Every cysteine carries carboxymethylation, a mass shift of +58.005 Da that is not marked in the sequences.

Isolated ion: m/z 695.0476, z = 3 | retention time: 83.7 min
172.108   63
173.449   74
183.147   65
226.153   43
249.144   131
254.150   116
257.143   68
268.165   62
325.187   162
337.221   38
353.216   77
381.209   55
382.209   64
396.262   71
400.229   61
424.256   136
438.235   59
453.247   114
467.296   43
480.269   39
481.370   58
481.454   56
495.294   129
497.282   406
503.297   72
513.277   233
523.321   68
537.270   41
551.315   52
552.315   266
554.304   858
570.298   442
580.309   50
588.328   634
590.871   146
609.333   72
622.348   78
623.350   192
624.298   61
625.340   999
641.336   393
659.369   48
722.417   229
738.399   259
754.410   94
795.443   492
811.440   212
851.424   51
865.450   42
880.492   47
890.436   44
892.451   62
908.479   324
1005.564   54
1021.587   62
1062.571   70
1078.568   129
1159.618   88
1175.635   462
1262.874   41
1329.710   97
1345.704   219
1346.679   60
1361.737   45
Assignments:
  625.34 y7+
  554.30 y6+
  588.33 y13++
  795.44 y9+
  1175.64 y13+
  497.28 y5+
  908.48 b11+
  552.32 b7+
  722.42 b9+
  1345.70 b16+
  623.35 b8+
  325.19 b4+
  424.26 b5+
  249.14 y5++
  1078.57 b13+
  495.29 b6+
  254.15 internal PGV
  453.25 internal PGVAGA
  503.30 y11++
  396.26 a5+
  382.21 internal PGVAG
  268.17 b3+
  400.23 y4+
  438.24 internal P(+15.99)GPLG
  381.21 internal P(+15.99)GPL
  1005.56 y11+
  551.32 internal P(+15.99)GPLGI
  880.49 a11+
  1361.74 y15+
  467.30 a6+
  537.27 y6-NH3+
Rank 1: GLPGVAGAVGEP(+15.99)GPLGIAGPPGAR (0.50); alternatively GLPGVAGAVGEPGPLGIAGPP(+15.99)GAR (0.10); alternatively GLPGVAGAVGEPGPLGIAGP(+15.99)PGAR (0.10)
Observed mass: 2082.121 Da

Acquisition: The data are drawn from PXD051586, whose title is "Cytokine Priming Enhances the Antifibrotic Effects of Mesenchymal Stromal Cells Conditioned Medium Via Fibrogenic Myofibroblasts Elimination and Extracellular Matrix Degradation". Organism of origin: Homo sapiens. Conditions of this sample: strain: adipose-derived mesenchymal stromal cells; material: conditioned medium; treatment: none (resting); extract: proteins retained on 3 kDa filter. Digested with trypsin. MS used: Orbitrap Fusion.